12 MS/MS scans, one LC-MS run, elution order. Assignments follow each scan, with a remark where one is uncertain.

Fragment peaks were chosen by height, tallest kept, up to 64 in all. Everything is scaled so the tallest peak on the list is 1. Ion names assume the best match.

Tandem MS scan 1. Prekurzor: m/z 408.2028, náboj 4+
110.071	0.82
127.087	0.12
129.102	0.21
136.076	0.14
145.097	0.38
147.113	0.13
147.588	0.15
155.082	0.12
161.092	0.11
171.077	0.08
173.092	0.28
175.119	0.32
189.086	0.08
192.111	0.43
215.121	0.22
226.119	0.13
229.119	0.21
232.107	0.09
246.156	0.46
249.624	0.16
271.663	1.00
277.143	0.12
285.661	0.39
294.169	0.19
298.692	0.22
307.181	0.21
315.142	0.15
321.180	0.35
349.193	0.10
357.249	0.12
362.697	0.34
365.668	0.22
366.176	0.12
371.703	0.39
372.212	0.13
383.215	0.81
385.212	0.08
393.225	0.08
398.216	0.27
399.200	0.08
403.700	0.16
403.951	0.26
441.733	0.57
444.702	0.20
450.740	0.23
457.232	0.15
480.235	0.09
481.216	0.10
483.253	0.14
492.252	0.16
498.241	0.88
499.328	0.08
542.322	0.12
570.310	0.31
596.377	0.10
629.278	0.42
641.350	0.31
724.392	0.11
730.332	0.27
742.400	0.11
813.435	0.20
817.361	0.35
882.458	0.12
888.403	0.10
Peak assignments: none made
What it could be: unidentified
Neutral mass: 1628.782 Da

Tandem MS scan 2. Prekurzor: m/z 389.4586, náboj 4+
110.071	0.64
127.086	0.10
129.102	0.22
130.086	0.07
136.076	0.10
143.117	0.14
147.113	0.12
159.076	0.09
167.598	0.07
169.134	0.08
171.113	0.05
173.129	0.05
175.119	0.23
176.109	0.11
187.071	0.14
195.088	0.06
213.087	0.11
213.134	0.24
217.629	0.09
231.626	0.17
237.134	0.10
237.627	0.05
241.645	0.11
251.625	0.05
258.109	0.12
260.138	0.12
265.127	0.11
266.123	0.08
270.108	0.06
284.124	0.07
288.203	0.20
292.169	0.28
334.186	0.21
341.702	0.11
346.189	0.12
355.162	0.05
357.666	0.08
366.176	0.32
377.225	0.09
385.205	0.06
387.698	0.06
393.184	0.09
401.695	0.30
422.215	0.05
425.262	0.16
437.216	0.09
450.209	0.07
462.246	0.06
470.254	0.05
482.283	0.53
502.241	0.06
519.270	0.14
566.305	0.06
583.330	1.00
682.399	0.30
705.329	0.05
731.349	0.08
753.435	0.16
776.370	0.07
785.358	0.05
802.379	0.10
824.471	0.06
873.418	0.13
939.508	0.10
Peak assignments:
- 175.119: y1
- 288.203: y2
- 425.262: y3
- 213.134: y3²⁺
- 482.283: y4
- 241.645: y4²⁺
- 583.330: y5
- 292.169: y5²⁺
- 682.399: y6
- 341.702: y6²⁺
- 753.435: y7
- 377.225: y7²⁺
- 824.471: y8
- 939.508: y9
- 470.254: y9²⁺
- 346.189: y10³⁺
- 334.186: b3
- 167.598: b3²⁺
- 462.246: b4
- 231.626: b4²⁺
- 519.270: b5
- 260.138: b5²⁺
- 731.349: b7
- 366.176: b7²⁺
- 802.379: b8
- 401.695: b8²⁺
- 873.418: b9
- 437.216: b9²⁺
- 566.305: y5-NH3
- 502.241: b5-NH3
- 251.625: b5-NH3²⁺
- 357.666: b7-NH3²⁺
- 785.358: b8-NH3
- 393.184: b8-NH3²⁺
- 169.134: a2
- 385.205: parent-NH3⁴⁺
- 143.117: internal-AV-CO
- 159.076: internal-TG
- 171.113: internal-AV
- 187.071: internal-DA
- 195.088: internal-GH
- 213.087: internal-PD
- 237.134: internal-VH
- 258.109: internal-DAA
- 266.123: internal-HQ
- 270.108: internal-GPD
- 284.124: internal-PDA
- 355.162: internal-PDAA
- 422.215: internal-VHQG
- 110.071: imm H
What it could be:
* PVHQGPDAAVTGHIR (confidence 99%)
Modifications: none | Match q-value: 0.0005 | Neutral mass: 1553.805 Da | Order taken from the database: P1-H3

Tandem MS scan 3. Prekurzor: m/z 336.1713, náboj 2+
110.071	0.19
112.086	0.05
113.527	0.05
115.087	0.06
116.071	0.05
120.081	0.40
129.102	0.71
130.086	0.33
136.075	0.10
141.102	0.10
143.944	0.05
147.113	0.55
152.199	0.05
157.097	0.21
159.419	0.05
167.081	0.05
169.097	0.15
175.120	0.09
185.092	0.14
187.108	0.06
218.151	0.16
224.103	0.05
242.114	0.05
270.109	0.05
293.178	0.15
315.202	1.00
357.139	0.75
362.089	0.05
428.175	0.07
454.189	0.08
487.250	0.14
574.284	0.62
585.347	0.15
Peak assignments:
- 147.113: y1
- 218.151: y2
- 315.202: y3
- 487.250: y5
- 574.284: y6
- 185.092: b2
- 242.114: b3
- 357.139: b4
- 454.189: b5
- 129.102: y1-H2O
- 130.086: y1-NH3
- 167.081: b2-H2O
- 224.103: b3-H2O
- 157.097: a2
- 141.102: internal-PA-CO
- 169.097: internal-PA
- 270.109: internal-GDP
What it could be:
* PSGDPAK (confidence 99%)
Modifications: none | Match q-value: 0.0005 | Neutral mass: 670.328 Da | Cleavage: one end was not made by the enzyme | Order taken from the database: none

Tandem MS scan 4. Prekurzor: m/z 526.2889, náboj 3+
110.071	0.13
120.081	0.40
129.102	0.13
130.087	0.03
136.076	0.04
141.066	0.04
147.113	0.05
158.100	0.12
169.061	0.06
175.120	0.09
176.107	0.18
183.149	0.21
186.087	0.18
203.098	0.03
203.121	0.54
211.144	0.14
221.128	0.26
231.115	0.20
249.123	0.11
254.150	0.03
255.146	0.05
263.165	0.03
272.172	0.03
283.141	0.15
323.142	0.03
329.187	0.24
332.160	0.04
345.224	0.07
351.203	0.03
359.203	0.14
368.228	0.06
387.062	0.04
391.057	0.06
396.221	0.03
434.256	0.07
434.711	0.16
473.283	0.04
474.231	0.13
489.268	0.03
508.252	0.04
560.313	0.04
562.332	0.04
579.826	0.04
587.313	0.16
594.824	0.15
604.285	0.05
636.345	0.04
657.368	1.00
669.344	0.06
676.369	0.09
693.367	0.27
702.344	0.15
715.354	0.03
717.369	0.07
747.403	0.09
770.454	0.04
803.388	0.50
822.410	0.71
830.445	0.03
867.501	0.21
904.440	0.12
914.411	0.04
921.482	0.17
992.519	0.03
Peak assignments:
- 147.113: y1
- 562.332: y5
- 676.369: y6
- 747.403: y7
- 604.285: b4
- 717.369: b5
- 830.445: b6
- 587.313: b10²⁺
- 129.102: y1-H2O
- 130.087: y1-NH3
What it could be:
* RW(+31.99)TQLLANSATRK (confidence 35%)
Neutral mass: 1575.845 Da

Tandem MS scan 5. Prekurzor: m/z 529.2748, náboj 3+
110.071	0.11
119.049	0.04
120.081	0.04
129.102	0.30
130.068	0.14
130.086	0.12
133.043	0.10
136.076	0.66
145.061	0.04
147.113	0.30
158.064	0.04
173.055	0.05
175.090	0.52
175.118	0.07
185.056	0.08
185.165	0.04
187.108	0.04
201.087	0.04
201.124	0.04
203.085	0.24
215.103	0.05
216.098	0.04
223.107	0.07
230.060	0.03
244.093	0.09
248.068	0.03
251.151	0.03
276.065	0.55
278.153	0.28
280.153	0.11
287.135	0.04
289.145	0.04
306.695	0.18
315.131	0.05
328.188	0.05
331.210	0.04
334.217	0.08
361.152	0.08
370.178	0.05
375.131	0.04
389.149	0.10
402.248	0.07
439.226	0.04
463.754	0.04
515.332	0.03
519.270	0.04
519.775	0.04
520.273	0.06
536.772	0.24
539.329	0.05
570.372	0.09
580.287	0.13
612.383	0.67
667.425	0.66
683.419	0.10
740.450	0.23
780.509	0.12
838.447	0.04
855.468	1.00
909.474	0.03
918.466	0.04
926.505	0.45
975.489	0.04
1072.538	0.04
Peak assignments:
- 147.113: y1
- 918.466: y9
- 975.489: y10
- 1072.538: y11
- 536.772: y11²⁺
- 580.287: y12²⁺
- 215.103: b2
- 328.188: b3
- 129.102: y1-H2O
- 130.086: y1-NH3
- 187.108: a2
What it could be:
* VDIVSPGGDN(+0.98)AGSLRK (confidence 65%)
Neutral mass: 1584.803 Da

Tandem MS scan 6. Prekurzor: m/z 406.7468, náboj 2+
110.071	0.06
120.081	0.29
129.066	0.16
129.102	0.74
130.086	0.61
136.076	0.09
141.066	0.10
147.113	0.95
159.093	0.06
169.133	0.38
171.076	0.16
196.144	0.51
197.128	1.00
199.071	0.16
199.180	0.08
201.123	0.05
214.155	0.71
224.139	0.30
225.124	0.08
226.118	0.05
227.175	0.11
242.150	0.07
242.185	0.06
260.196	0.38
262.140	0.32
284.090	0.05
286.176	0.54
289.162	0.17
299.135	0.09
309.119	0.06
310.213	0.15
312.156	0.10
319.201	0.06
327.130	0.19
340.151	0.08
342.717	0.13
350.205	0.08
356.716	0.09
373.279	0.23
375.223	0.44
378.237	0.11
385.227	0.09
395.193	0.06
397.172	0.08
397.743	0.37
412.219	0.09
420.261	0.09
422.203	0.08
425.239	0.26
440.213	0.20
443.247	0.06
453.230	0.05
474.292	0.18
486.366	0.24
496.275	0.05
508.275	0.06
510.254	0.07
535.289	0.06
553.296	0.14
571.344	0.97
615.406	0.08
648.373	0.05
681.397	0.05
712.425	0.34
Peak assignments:
- 147.113: y1
- 260.196: y2
- 373.279: y3
- 486.366: y4
- 615.406: y5
- 342.717: y6²⁺
- 378.237: y7²⁺
- 129.066: b2
- 327.130: b4
- 440.213: b5
- 553.296: b6
- 129.102: y1-H2O
- 130.086: y1-NH3
- 242.185: y2-H2O
- 309.119: b4-H2O
- 422.203: b5-H2O
- 535.289: b6-H2O
- 648.373: b7-H2O
- 299.135: a4
- 412.219: a5
- 397.743: parent-H2O²⁺
- 312.156: internal-S(-18.01)EI
- 425.239: internal-S(-18.01)EIL
What it could be:
* GAS(-18.01)EILLK (confidence 65%)
* GAS(-18.01)EIILK (confidence 25%)
These differ only by I and L, which have the same mass.
Neutral mass: 811.479 Da

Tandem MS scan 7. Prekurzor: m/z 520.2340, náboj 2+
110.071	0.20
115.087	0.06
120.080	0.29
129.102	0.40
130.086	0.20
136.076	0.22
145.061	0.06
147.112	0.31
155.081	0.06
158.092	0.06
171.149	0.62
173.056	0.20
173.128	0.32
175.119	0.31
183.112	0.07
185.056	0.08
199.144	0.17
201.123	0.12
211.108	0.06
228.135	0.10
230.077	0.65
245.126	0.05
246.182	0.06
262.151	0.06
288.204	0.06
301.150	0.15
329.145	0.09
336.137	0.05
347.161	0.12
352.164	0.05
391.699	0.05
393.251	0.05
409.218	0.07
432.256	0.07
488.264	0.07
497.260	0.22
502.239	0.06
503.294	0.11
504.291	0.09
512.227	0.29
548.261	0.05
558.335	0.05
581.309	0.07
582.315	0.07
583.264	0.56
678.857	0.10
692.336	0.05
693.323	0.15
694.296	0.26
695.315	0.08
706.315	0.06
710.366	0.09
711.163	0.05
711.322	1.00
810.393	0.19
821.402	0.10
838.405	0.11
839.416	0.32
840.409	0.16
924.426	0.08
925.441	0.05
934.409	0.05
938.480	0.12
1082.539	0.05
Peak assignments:
- 175.119: y1
- 262.151: y2
- 409.218: y3
- 512.227: y4
- 583.264: y5
- 711.322: y6
- 810.393: y7
- 924.426: y9
- 173.056: b2
- 230.077: b3
- 329.145: b4
- 158.092: y1-NH3
- 245.126: y2-NH3
- 694.296: y6-NH3
- 347.161: y6-H2O²⁺
- 145.061: a2
- 301.150: a4
- 228.135: internal-VQ
- 120.080: imm F
What it could be:
* DGGVQACFSR (confidence 99%)
Modifications: none | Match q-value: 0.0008 | Neutral mass: 1038.453 Da | Order taken from the database: none

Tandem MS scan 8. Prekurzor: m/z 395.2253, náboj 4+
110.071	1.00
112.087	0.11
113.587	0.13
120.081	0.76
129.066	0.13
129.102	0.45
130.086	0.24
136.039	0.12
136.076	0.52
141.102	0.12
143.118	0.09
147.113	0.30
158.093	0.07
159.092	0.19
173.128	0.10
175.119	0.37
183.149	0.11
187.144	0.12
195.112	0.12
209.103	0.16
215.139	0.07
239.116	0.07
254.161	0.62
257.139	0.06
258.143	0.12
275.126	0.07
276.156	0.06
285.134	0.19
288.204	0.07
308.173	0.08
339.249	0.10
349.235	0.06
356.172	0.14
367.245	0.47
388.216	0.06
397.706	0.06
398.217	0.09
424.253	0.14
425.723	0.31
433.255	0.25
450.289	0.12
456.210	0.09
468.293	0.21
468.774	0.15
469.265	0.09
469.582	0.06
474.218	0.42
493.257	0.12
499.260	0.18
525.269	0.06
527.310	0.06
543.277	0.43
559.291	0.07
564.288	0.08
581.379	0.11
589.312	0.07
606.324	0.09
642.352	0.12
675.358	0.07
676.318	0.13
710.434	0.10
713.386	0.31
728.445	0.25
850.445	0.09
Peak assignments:
- 147.113: y1
- 276.156: y2
- 543.277: y5
- 642.352: y6
- 713.386: y7
- 850.445: y8
- 425.723: y8²⁺
- 499.260: y9²⁺
- 606.324: y11²⁺
- 254.161: b2
- 367.245: b3
- 468.293: b4
- 581.379: b5
- 728.445: b6
- 433.255: b7²⁺
- 468.774: b8²⁺
- 129.102: y1-H2O
- 130.086: y1-NH3
- 258.143: y2-H2O
- 525.269: y5-H2O
- 349.235: b3-H2O
- 175.119: b3-H2O²⁺
- 710.434: b6-H2O
- 424.253: b7-H2O²⁺
- 339.249: a3
- 187.144: internal-LT-CO
- 209.103: internal-HA
- 215.139: internal-LT
- 257.139: internal-FH-CO
- 285.134: internal-FH
- 308.173: internal-HAV
- 356.172: internal-FHA
- 398.217: internal-LFH
- 110.071: imm H
- 112.087: imm R-NH3
- 120.081: imm F
What it could be:
* RPLTLFHAVPST(-18.01)EK (confidence 55%)
* RPLTLFHAVPS(-18.01)TEK (confidence 30%)
Localization is not certain.
Neutral mass: 1576.872 Da

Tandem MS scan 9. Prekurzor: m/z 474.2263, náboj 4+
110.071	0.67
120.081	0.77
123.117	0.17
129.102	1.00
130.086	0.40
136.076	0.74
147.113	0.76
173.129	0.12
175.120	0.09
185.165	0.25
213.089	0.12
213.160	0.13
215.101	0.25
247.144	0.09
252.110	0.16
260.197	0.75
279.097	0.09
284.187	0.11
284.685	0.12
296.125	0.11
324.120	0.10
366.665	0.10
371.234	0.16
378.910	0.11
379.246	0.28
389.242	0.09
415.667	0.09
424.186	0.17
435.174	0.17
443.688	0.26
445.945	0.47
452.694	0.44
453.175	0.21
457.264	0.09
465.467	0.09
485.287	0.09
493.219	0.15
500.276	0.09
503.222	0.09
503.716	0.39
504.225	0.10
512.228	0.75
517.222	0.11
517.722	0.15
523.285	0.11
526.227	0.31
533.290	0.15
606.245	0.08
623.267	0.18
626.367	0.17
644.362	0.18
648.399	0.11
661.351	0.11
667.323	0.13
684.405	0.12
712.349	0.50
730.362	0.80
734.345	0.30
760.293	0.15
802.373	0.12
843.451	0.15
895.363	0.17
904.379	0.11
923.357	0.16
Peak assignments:
- 147.113: y1
- 260.197: y2
- 389.242: y3
- 730.362: y6
- 843.451: y7
- 623.267: b5
- 424.186: b7²⁺
- 904.379: b8
- 452.694: b8²⁺
- 526.227: b9²⁺
- 129.102: y1-H2O
- 130.086: y1-NH3
- 500.276: y4-H2O
- 712.349: y6-H2O
- 606.245: b5-NH3
- 415.667: b7-NH3²⁺
- 443.688: b8-H2O²⁺
- 517.222: b9-H2O²⁺
- 213.089: internal-ET(-18.01)
- 279.097: internal-YD
- 110.071: imm H
- 120.081: imm F
- 136.076: imm Y
What it could be:
* KYDTDHSGFIET(-18.01)EELK (confidence 45%)
* KYDTDHSGFIETE(-18.01)ELK (confidence 20%)
* KYDTDHSGFIE(-18.01)TEELK (confidence 15%)
* KYDTDHSGFIETEE(-18.01)LK (confidence 10%)
Localization is not certain.
Neutral mass: 1892.876 Da

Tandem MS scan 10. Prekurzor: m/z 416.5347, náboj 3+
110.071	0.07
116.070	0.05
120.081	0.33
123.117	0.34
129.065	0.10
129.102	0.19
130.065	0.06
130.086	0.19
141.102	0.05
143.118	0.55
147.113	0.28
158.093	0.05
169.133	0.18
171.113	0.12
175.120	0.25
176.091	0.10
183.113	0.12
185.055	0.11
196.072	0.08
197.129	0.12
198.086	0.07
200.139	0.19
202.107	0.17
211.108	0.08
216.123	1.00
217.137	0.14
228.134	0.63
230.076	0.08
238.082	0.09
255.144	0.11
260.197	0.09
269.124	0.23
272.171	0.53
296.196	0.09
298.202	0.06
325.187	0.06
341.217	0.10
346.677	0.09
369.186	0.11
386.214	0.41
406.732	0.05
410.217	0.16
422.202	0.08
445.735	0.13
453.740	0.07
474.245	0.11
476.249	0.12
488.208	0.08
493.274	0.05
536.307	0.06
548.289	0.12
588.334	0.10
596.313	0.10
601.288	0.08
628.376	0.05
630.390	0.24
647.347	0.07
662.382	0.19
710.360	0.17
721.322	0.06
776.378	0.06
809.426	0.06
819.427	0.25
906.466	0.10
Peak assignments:
- 147.113: y1
- 260.197: y2
- 536.307: y4
- 819.427: y7
- 410.217: y7²⁺
- 445.735: y8²⁺
- 474.245: y9²⁺
- 230.076: b2
- 129.102: y1-H2O
- 130.086: y1-NH3
- 647.347: y5-H2O
- 120.081: imm F
What it could be:
* DNAGAAT(-18.01)EEFIK (confidence 60%)
* DNAGAATE(-18.01)EFIK (confidence 25%)
Localization is not certain.
Neutral mass: 1246.582 Da

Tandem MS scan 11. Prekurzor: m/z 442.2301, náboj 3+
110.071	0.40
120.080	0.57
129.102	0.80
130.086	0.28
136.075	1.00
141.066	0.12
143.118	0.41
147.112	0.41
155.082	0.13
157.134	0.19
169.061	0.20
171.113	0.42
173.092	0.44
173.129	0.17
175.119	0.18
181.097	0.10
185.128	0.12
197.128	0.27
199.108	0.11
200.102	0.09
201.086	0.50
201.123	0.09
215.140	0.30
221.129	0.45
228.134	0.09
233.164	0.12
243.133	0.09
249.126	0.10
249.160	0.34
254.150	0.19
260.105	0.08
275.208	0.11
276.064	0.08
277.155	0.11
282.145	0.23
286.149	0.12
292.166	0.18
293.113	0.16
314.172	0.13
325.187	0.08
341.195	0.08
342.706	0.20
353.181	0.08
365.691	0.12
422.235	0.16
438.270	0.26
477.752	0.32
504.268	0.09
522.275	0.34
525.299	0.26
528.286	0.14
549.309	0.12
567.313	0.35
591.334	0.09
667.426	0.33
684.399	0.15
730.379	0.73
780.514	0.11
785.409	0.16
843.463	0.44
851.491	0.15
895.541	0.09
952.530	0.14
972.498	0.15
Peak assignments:
- 147.112: y1
- 275.208: y2
- 438.270: y3
- 567.313: y4
- 730.379: y5
- 365.691: y5²⁺
- 843.463: y6
- 422.235: y6²⁺
- 972.498: y7
- 522.275: y8²⁺
- 169.061: b2
- 282.145: b3
- 353.181: b4
- 129.102: y1-H2O
- 130.086: y1-NH3
- 549.309: y4-H2O
- 477.752: y7-H2O²⁺
- 141.066: a2
- 254.150: a3
- 325.187: a4
- 314.172: internal-LAE
- 136.075: imm Y
What it could be:
* (-18.01)-EGLAELYEYKK (confidence 75%)
Neutral mass: 1323.668 Da

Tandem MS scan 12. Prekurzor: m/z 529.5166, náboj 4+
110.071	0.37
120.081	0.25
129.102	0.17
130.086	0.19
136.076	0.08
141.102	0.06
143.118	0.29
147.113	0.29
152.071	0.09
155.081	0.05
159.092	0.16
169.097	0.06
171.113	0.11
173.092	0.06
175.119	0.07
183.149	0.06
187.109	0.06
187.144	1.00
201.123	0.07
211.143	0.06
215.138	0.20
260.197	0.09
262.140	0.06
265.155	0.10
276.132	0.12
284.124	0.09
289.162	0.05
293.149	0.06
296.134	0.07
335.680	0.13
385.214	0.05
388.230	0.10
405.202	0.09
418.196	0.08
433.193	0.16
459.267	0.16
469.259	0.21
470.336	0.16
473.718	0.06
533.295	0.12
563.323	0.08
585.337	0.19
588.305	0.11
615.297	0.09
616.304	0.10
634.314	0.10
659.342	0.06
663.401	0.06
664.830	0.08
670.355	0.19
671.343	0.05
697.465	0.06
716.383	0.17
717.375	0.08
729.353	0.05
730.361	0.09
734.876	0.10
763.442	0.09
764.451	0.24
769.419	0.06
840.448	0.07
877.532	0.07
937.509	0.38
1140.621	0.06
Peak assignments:
- 147.113: y1
- 262.140: y2
- 533.295: y5
- 670.355: y6
- 335.680: y6²⁺
- 769.419: y7
- 385.214: y7²⁺
- 840.448: y8
- 937.509: y9
- 469.259: y9²⁺
- 734.876: y14²⁺
- 634.314: y18³⁺
- 215.138: b2
- 129.102: y1-H2O
- 130.086: y1-NH3
- 664.830: b13-H2O²⁺
- 187.144: a2
- 141.102: internal-PA-CO
- 143.118: internal-AV-CO
- 169.097: internal-PA
- 171.113: internal-AV
- 201.123: internal-SL
- 284.124: internal-PAD
- 296.134: internal-ASH
- 433.193: internal-ASHH
- 110.071: imm H
- 120.081: imm F
What it could be:
* TLASHHPADFTPAVHASLDK (confidence 90%)
Modifications: none | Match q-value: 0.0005 | Neutral mass: 2114.037 Da | Cleavage: one end was not made by the enzyme | Order taken from the database: T1-L2, A3-H6, P7-T11, A16-L18

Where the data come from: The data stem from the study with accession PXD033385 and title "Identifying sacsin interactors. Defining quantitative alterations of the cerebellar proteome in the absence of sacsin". The study covers Homo sapiens and Mus musculus. Conditions of this sample: strain: C57BL/6; material: cerebellum; genotype: wild type; extract: whole tissue lysate (8 M urea); method: Orbitrap Exploris 480. Peptides were produced with trypsin as the protease. The spectra were recorded with HCD fragmentation.